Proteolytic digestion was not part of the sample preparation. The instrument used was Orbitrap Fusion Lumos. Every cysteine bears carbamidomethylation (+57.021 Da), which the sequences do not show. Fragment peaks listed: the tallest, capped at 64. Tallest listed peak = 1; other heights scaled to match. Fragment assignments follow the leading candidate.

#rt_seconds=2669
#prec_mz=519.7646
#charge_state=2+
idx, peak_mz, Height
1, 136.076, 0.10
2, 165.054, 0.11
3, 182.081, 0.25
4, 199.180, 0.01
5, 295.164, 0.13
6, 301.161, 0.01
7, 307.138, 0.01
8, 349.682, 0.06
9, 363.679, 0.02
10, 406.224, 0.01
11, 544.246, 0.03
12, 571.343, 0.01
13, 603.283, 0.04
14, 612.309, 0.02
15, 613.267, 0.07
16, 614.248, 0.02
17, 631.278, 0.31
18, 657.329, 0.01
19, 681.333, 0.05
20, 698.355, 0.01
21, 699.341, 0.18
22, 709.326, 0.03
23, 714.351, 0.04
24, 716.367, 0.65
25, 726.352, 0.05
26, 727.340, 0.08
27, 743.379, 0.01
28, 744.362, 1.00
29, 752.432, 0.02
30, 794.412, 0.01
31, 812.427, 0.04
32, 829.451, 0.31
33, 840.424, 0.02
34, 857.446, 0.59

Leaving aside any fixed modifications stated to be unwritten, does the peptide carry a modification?
No, there is none to report.

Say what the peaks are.
immonium Y 136.08
y_1 182.08
y_2 295.16
b_3 301.16
b_6-H2O^2 307.14
b_7-H2O^2 363.68
b_5 544.25
a_6 603.28
b_6-H2O 613.27
b_6-NH3 614.25
b_6 631.28
a_7 716.37
b_7-H2O 726.35
b_7-NH3 727.34
b_7 744.36
a_8 829.45
b_8-NH3 840.42
b_8 857.45

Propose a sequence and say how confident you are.
GSRENSLLY
Probability: 99%

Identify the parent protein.
Dipeptidyl peptidase 9 (DPP9, Q86TI2, Homo sapiens), residues 80 to 88.

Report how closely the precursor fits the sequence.
The mass error is +0.5 ppm, as the calculated m/z is 519.7644.